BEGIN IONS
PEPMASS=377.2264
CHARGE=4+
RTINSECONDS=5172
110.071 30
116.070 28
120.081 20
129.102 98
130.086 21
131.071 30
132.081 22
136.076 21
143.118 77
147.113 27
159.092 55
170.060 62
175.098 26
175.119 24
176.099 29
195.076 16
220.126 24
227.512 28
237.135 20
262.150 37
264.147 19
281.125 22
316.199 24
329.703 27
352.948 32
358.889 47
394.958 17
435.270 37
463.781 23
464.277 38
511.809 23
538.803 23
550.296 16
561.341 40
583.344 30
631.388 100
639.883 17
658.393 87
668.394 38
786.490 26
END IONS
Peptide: VAGIE(+14.02)HVKPPGFIK, probability 0.85
PTMs: methylation on E5 | Elemental formula: C72H116N18O17 | Monoisotopic mass: 1504.8766 Da | Mass error: -0.1 ppm | Matched intensity: 43% | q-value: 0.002 | Taxon: Saccharomyces cerevisiae | Precursor neutral mass: 1504.876 Da | Order taken from the database: V1-A2, H6-V7, P10-I13
Marked peaks:
110.071: imm. H
120.081: imm. F
129.102: y1-H2O
130.086: y1-NH3
143.118: a2
147.113: y1
329.703: y6 2+
464.277: b9-H2O 2+
511.809: y9 2+
561.341: y5
583.344: y10 2+
639.883: y11 2+
658.393: y6
668.394: y12 2+
786.490: y7

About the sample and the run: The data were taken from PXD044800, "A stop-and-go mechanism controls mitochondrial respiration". In terms of species, the sample is from Saccharomyces cerevisiae. The study asks how assembly of respiratory complex IV and ATP synthase (complex V) is coordinated in yeast mitochondria, identifying the protein Mra1 as a brake on complex IV assembly. Mitochondria from wild-type and knockout yeast were analysed by complexome profiling (blue-native gel slices) and by differential label-free proteomics of triplicate mitochondrial preparations. Mitochondria solubilised in digitonin for blue-native PAGE slices, or in Laemmli buffer for SDS-PAGE sections; in-gel tryptic digestion; nano-LC C18 reversed phase; Orbitrap Exploris 480, positive mode, data-dependent HCD MS/MS, label-free. Conditions of this sample: material: mitochondria. Proteolytic enzyme: trypsin. Source instrument: Orbitrap Exploris 480.